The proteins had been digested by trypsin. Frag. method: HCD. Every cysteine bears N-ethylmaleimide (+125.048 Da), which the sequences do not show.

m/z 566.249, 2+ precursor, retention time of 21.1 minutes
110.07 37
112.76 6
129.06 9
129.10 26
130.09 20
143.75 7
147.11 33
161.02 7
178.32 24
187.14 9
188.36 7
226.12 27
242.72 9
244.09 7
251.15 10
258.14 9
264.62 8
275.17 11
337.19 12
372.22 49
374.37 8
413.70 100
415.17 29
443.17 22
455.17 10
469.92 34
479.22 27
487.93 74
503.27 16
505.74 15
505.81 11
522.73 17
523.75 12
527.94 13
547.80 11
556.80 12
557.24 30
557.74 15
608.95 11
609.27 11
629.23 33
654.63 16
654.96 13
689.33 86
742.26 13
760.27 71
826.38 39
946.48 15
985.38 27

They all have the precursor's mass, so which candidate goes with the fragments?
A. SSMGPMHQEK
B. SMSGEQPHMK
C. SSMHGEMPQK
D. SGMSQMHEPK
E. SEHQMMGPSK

SSMHGEMPQK, candidate C.

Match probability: 99%
Explained peaks: y7^2+ = 413.70; y6 = 689.33; b7 = 760.27; y3 = 372.22; y7 = 826.38; immonium H = 110.07; y1 = 147.11; b6 = 629.23; p-H2O^2+ = 557.24; a4 = 415.17; b9 = 985.38; y8^2+ = 479.22; PQ internal = 226.12; y1-H2O = 129.10; b4 = 443.17; y1-NH3 = 130.09; y9^2+ = 522.73; y4 = 503.27; p-NH3^2+ = 557.74; b7-H2O = 742.26; y2 = 275.17; y2-NH3 = 258.14